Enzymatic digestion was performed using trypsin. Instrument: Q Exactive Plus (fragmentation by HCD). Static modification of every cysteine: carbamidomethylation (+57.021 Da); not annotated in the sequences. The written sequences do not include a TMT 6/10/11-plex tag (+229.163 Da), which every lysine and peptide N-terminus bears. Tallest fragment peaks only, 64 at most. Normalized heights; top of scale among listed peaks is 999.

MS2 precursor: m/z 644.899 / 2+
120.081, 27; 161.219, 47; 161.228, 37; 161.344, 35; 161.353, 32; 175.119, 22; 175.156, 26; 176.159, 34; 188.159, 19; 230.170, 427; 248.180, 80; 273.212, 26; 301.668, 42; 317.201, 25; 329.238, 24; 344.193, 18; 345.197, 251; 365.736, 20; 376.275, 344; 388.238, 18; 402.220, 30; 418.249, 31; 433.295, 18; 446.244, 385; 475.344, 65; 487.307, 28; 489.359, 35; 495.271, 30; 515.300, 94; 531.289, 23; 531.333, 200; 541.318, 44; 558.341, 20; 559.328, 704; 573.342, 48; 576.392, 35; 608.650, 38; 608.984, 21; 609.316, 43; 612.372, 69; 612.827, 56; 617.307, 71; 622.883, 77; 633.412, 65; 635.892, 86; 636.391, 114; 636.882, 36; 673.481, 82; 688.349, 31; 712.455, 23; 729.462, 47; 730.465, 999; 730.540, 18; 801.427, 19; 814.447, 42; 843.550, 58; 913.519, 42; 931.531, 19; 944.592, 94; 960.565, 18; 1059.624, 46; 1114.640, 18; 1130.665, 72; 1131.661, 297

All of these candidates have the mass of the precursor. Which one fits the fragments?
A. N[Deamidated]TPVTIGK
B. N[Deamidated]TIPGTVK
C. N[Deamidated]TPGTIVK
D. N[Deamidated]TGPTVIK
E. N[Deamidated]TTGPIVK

Answer: B (N[Deamidated]TIPGTVK). Matched b and y ions: 7 for A, 13 for B, 8 for C, 7 for D and 8 for E.

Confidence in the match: 0.99
Annotated peaks:
| m/z | ion |
|---|---|
| 730.47 | y5 |
| 559.33 | b3 |
| 230.17 | intact tag |
| 446.24 | b2 |
| 376.28 | y1 |
| 345.20 | b1 |
| 531.33 | a3 |
| 636.39 | precursor-H2O++ isotope |
| 944.59 | y7 |
| 635.89 | precursor-H2O++ |
| 633.41 | y4 |
| 475.34 | y2 |
| 843.55 | y6 |
| 541.32 | b3-H2O |
| 814.45 | b6 |
| 913.52 | b7 |
| 576.39 | y3 |
| 418.25 | a2 |
| 317.20 | a1 |
| 712.46 | y5-H2O |
| 365.74 | y5++ |